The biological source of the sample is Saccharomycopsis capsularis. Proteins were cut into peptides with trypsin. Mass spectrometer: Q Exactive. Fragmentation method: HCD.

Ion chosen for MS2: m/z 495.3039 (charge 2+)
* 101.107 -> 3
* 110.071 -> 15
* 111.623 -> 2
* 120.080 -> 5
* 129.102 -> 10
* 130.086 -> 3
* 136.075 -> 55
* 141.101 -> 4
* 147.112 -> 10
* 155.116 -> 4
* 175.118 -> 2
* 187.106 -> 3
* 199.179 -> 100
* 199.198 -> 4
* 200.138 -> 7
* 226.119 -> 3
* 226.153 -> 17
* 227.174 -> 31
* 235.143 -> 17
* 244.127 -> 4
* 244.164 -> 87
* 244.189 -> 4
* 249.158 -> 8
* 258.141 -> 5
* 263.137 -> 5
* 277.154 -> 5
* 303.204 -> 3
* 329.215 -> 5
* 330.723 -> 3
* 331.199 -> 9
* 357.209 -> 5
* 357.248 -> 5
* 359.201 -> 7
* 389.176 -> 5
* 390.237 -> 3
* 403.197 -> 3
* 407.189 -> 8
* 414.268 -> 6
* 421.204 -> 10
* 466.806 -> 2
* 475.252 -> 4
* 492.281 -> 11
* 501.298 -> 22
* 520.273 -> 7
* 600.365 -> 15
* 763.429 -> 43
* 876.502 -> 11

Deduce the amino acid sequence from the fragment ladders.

Precursor m/z 495.3039, charge 2+, neutral mass 988.593 Da.

y series (read from the C-terminus; start 19.018, water plus a proton):
y1 147.112: +128.094 = K
y2 244.164: +97.052 = P
y3 357.248: +113.084 = L/I
y4 414.268: +57.020 = G
y5 501.298: +87.030 = S
y6 600.365: +99.067 = V
y7 763.429: +163.064 = Y
y8 876.502: +113.073 = L/I
Step from the final y ion to the whole peptide (MH+): 113.10 = L/I

Reading from the N-terminal end, the b series starts at a proton (1.007):
b2 227.174: +226.167 = tentatively L/I + L/I
b3 390.237: +163.063 = Y

So the match is ILYVSGLPK, and its mass works out to 988.596 Da. The masses do not tell L from I, so that choice is not read from the ladders.

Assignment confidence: near certain
Peak identities: 101.107 (immonium K), 129.102 (y1-18), 130.086 (y1-17), 136.075 (immonium Y), 147.112 (y1), 187.106 (VS internal), 199.179 (a2), 226.119 (VSG-18 internal), 226.153 (y2-18), 227.174 (b2), 235.143 (YV-28 internal), 244.127 (VSG internal), 244.164 (y2), 249.158 (LY-28 internal), 258.141 (SGL internal), 263.137 (YV internal), 277.154 (LY internal), 357.209 (VSGL internal), 357.248 (y3), 390.237 (b3), 407.189 (YVSG internal), 414.268 (y4), 501.298 (y5), 600.365 (y6), 763.429 (y7), 876.502 (y8)